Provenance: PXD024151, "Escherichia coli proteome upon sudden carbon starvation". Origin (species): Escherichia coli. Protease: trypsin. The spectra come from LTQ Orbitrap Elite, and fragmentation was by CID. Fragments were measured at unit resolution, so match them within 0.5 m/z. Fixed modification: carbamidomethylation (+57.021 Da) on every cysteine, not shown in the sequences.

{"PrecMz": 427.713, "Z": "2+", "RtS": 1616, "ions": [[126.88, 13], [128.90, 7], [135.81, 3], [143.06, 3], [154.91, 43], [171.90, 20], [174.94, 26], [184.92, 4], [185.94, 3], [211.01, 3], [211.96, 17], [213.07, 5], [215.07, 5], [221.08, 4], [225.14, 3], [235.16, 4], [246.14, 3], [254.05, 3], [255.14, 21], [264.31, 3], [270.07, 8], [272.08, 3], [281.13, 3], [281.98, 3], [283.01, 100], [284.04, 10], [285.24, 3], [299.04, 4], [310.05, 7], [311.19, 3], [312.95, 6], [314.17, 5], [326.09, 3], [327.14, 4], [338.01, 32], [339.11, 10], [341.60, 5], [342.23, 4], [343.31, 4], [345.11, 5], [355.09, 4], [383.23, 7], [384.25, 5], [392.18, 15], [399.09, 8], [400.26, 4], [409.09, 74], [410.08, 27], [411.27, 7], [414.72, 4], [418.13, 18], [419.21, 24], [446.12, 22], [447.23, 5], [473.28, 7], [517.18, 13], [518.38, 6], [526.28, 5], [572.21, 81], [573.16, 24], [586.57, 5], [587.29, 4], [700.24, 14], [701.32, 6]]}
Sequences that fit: {"PGYAQYR": "moderate, 70%", "PGYQAYR": "very weak, 10%"}
Assigned peaks (top candidate): b2 at 154.91 | y2 at 338.01 | y1 at 174.94 | y5 at 700.24 | b5 at 517.18 | a2 at 126.88 | y5+i at 701.32